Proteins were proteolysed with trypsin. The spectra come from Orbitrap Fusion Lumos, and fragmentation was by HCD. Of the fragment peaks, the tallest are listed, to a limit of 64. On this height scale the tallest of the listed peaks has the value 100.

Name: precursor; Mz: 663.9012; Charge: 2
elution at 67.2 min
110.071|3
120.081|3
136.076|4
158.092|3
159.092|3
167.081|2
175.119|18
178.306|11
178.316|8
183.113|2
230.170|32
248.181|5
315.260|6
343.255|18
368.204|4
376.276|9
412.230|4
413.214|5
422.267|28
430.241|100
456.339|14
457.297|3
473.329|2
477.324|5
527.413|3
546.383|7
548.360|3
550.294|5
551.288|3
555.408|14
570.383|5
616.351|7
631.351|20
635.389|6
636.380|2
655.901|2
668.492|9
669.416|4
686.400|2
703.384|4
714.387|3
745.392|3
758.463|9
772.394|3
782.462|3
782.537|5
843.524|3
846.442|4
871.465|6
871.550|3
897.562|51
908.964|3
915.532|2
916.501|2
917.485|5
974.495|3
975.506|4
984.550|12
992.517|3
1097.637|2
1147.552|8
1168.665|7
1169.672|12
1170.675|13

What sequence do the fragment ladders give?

At charge 2+, a precursor m/z of 663.9012 gives a neutral mass of 1325.788 Da.

y ions: C-terminus first, starting mass water plus a proton (19.018):
y1 175.119: +156.101 = R
y(n) 430.241: +255.122 = a gap (residues unknown)
y(n) 772.394: +342.153 = a gap (residues unknown)
y(n) 871.465: +99.071 = V
y(n) 984.550: +113.085 = L/I
Subtracting the last y ion from MH+: 342.25 = L/I with the terminal +229.16

b series, N-terminal residue first, counted from a proton (1.007):
b1 343.255: +342.248 = L/I with the terminal +229.16
b2 456.339: +113.084 = L/I
b3 555.408: +99.069 = V
b4 668.492: +113.084 = L/I
b5 782.537: +114.045 = N
b6 897.562: +115.025 = D

Putting the steps together: [+229.1629]-LLVLND<255.122>R. This is not a full sequence. Read L as L or I.

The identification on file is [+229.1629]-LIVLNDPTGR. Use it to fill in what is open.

255.122 = PTG (calculated 255.122)
Calculated mass 1325.787 Da; observed 1325.788 Da.

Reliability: 0.99
Annotation: 175.119 y1; 430.241 y4; 772.394 y7; 871.465 y8; 984.550 y9; 343.255 b1; 456.339 b2; 555.408 b3; 668.492 b4; 782.537 b5; 897.562 b6; 158.092 y1-NH3; 412.230 y4-H2O; 413.214 y4-NH3; 315.260 a1; 527.413 a3; 230.170 cleaved tag